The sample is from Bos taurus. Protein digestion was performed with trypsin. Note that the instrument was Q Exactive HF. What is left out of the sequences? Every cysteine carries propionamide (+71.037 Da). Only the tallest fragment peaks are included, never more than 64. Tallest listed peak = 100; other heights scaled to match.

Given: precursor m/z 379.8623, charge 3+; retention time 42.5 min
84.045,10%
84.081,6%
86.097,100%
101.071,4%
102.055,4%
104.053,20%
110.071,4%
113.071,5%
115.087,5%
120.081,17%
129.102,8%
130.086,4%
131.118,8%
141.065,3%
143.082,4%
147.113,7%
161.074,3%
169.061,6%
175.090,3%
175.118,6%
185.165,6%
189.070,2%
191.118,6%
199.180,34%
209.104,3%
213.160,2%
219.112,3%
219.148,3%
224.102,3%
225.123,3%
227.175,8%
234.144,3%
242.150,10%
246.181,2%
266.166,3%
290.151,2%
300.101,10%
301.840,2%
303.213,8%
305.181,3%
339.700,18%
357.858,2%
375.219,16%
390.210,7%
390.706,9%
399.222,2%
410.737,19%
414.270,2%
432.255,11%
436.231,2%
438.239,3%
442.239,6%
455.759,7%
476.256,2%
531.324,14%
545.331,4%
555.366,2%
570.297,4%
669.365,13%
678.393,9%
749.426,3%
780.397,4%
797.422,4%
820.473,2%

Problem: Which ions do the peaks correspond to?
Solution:
ion	m/z
imm(E-H2O)	84.045
imm(K-NH3)	84.081
a1	102.055
imm(M)	104.053
imm(F)	120.081
b2-H2O	169.061
y1	175.118
y4²⁺	266.166
internal-AAF	290.151
b3-H2O	300.101
y2	303.213
y5²⁺	339.700
y6²⁺	375.219
y7²⁺	410.737
y3	432.255
y8²⁺	476.256
y4	531.324
y5	678.393
y6	749.426
y7	820.473

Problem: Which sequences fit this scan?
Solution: EGMAAFVEKR
Confidence in the match: 99%
Alternatives: none close

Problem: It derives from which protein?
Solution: Enoyl-CoA hydratase, mitochondrial (ECHS1, Q58DM8), residues 274 to 283.

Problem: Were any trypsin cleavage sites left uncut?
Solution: Yes, 1: after K9.

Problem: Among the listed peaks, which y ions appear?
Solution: y1, y2, y3, y4, y5, y6, y7 and y8.